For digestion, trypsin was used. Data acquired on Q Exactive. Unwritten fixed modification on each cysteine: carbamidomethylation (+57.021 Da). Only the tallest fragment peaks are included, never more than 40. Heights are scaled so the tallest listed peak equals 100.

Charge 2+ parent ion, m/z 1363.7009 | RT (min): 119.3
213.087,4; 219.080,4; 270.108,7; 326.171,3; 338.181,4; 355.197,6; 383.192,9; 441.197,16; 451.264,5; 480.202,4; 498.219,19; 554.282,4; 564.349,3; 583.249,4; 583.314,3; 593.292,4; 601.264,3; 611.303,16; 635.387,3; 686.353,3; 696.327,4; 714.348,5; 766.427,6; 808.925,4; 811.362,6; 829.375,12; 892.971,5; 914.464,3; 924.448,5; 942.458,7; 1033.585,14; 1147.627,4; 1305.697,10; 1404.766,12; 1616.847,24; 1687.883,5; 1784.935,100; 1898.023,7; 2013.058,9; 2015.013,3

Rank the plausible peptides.
1. SMIGPDIDIPAPDVGTNPGIMALLYR: 99%

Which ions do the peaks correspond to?
1784.935 y17; 1616.847 y15; 441.197 PDID internal; 1033.585 y9; 1404.766 y13; 829.375 b8; 1305.697 y12; 2013.058 y19; 383.192 IGPD internal; 1898.023 y18; 270.108 GPD internal; 942.458 b9; 766.427 y6; 811.362 b8-H2O; 924.448 b9-H2O; 451.264 y3; 892.971 y17++; 714.348 b7; 1687.883 y16; 338.181 y2; 808.925 y15++; 213.087 PD internal; 219.080 b2; 1147.627 y10; 554.282 PDIDI internal; 583.249 b6-H2O; 601.264 b6; 326.171 PDI internal; 635.387 y5; 564.349 y4; 914.464 a9; 686.353 a7

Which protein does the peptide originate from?
Glu/Leu/Phe/Val dehydrogenase family protein (MXAN_4327, Q1D4C2), residues 205 to 230.

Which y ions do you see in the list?
y2, y3, y4, y5, y6, y9, y10, y12, y13, y15, y16, y17, y18 and y19.

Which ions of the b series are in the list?
b2, b6, b7, b8 and b9.